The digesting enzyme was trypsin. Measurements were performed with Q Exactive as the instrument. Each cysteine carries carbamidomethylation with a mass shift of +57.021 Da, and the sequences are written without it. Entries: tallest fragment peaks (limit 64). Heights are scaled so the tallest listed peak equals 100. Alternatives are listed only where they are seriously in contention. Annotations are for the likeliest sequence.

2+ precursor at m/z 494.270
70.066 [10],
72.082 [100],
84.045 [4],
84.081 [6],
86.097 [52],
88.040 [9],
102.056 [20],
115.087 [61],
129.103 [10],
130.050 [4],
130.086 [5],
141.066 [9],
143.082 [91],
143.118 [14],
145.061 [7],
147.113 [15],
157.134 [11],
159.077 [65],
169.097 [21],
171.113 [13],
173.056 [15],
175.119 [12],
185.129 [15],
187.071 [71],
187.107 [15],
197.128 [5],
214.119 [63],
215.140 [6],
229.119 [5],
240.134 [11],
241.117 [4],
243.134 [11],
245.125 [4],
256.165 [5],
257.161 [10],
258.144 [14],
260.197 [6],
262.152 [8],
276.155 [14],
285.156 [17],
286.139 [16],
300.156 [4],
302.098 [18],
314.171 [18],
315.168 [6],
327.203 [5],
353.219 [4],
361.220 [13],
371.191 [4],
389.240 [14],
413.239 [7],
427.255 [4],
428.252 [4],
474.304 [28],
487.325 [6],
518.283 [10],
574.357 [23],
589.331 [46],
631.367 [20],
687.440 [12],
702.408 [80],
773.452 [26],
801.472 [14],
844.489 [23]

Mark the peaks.
imm. V = 72.08, imm. E-18 = 84.05, imm. K-17 = 84.08, imm. L/I = 86.10, a1 = 88.04, imm. E = 102.06, y1-18 = 129.10, y1-17 = 130.09, int(AV-28) = 143.12, y1 = 147.11, int(AL-28) = 157.13, a2 = 159.08, int(AV) = 171.11, int(AL) = 185.13, b2 = 187.07, int(LE-28) = 215.14, int(LE) = 243.13, a3 = 258.14, y2 = 276.16, b3 = 286.14, int(ALE) = 314.17, y3 = 389.24, int(VALE) = 413.24, int(ALEI) = 427.26, y4 = 518.28, y5 = 631.37, y6 = 702.41, y7 = 801.47

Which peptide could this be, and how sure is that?
DAVALEIEK
Probability: 0.99
Runners-up: n/a
Likely also present: DGEISGGLLK (2+), giving b2 = 173.06, y2 = 260.20, b3 = 302.10, y5 = 487.33, y6 = 574.36, y7 = 687.44